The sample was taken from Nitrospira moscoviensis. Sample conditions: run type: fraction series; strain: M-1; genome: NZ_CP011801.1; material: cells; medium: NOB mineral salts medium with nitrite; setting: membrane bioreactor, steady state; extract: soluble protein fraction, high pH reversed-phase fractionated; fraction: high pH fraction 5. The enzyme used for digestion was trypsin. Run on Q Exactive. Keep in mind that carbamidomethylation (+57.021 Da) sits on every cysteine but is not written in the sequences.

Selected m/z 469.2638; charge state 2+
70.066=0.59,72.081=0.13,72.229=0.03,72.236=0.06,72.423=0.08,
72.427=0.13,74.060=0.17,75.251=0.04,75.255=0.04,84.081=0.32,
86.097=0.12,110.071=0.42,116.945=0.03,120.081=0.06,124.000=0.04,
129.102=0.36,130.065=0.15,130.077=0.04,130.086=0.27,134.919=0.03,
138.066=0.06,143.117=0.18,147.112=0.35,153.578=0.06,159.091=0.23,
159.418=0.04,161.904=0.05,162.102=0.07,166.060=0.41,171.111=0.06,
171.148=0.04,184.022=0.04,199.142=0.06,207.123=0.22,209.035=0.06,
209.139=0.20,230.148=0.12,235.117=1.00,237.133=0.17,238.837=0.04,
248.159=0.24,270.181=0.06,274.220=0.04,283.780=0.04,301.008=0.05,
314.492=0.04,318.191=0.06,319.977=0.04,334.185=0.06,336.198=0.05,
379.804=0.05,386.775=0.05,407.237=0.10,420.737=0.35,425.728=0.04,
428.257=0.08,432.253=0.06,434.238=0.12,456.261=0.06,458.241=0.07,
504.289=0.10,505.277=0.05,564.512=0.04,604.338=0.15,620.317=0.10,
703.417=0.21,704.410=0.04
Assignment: PHVVAWTK, 99%
Modified residues: none
Bond coverage: 7 of 7
Cleavage: one end was not made by the enzyme
Order taken from the database: none
Peak identities:
235.12: b2
70.07: P immonium
110.07: H immonium
129.10: y1-H2O
147.11: y1
420.74: y7^2
84.08: K-NH3 immonium
130.09: y1-NH3
248.16: y2
159.09: W immonium
207.12: a2
703.42: y6
209.14: int HV-CO
143.12: int VA-CO
74.06: T immonium
237.13: int HV
604.34: y5
72.08: V immonium
434.24: y3
230.15: y2-H2O
407.24: int HVVA
504.29: b5
171.11: int VA
456.26: int VVAW
270.18: int VVA
199.14: int VV
334.19: b3
505.28: y4
336.20: int HVV
171.15: int VV-CO